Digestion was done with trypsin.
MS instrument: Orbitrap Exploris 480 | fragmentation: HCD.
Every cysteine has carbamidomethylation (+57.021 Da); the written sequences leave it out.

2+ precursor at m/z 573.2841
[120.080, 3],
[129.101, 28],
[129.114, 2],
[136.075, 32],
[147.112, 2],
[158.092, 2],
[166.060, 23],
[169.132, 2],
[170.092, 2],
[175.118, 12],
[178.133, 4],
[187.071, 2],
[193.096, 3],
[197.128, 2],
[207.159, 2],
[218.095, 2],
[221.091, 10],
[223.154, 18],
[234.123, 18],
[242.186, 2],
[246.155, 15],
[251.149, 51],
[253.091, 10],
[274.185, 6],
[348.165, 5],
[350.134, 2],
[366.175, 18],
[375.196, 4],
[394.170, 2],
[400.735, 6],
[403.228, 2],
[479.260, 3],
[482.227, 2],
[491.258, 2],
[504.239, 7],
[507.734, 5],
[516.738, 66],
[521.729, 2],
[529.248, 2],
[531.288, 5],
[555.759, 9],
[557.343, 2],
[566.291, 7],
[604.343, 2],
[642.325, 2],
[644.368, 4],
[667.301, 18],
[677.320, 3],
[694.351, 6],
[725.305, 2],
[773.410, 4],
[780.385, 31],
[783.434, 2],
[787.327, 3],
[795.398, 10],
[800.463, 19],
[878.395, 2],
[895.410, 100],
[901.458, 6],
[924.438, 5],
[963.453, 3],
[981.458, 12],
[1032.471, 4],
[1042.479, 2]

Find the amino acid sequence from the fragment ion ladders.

Precursor m/z 573.2841, charge 2+, neutral mass 1144.554 Da.

y-ion series, C-terminus onward, starting at 19.018 (water plus a proton):
y1 175.118: +156.100 = R
y2 246.155: +71.037 = A
y3 375.196: +129.041 = E
y4 504.239: +129.043 = E
y5 667.301: +163.062 = Y
y6 780.385: +113.084 = L/I
y7 895.410: +115.025 = D
y8 1032.471: +137.061 = H
Difference between MH+ and the last y ion: 113.09 = L/I

b ions, from the N-terminus, starting at a proton (1.007):
b2 251.149: +250.142 = a gap, perhaps H + L/I
b3 366.175: +115.026 = D
b4 479.260: +113.085 = L/I
b5 642.325: +163.065 = Y

Peptide match LHDLYEEAR; calc. mass 1144.551 Da. Caveat: nothing in these steps tells L from I.

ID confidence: 0.99
Assigned peaks: 129.114 -> immonium R | 136.075 -> immonium Y | 158.092 -> y1-NH3+ | 175.118 -> y1+ | 223.154 -> a2+ | 246.155 -> y2+ | 251.149 -> b2+ | 253.091 -> HD internal | 348.165 -> b3-H2O+ | 366.175 -> b3+ | 375.196 -> y3+ | 479.260 -> b4+ | 504.239 -> y4+ | 507.734 -> y8-H2O++ | 516.738 -> y8++ | 642.325 -> b5+ | 667.301 -> y5+ | 780.385 -> y6+ | 895.410 -> y7+ | 1032.471 -> y8+